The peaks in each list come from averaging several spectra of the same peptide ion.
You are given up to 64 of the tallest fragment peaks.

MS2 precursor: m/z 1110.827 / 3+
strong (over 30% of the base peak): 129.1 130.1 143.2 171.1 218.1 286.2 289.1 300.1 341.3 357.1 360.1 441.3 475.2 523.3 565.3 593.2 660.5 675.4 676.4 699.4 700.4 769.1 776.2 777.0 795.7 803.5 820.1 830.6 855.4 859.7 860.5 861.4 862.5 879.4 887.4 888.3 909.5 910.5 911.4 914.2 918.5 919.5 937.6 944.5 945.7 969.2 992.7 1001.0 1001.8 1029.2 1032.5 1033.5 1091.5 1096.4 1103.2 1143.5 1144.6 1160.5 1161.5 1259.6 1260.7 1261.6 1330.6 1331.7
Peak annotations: 218.1 -> y2 +AK | 289.1 -> y3 +A | 360.1 -> y4 +A | 475.2 -> y5 +D | 675.4 -> y7 +SL | 861.4 -> y8 +W | 918.5 -> y9 +G | 1032.5 -> y10 +N | 1160.5 -> y11 +Q | 1259.6 -> y12 +V | 1330.6 -> y13 +A | 855.4 -> y16²⁺ +TNY | 171.1 -> b2 +VA | 286.2 -> b3 +D | 593.2 -> b6 +VAH | 887.4 -> b8 +FM(ox) | 1091.5 -> b10 +GM(ox) | 919.5 -> b17²⁺ | 1001.0 -> b18²⁺ +Y | 143.2 -> a2 | 676.4 -> y7 isotope | 1260.7 -> y12 isotope
Assignment: VADVAHFM(ox)GM(ox)SEEDATNYAVQNGWSLDAAAK
P(correct): 99%
Mods: oxidation on M8 and oxidation on M10 | Matched intensity: 42% | Backbone bonds with an ion: 18 of 30 | Stretches of unproven order: V1-A2, V4-H6, F7-M8, G9-M10, S11-A15, T16-N17, S25-L26, A30-K31

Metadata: Organism: Zea mays. Note that fragmentation was by HCD. Expect fragment mass errors of up to 0.5 m/z.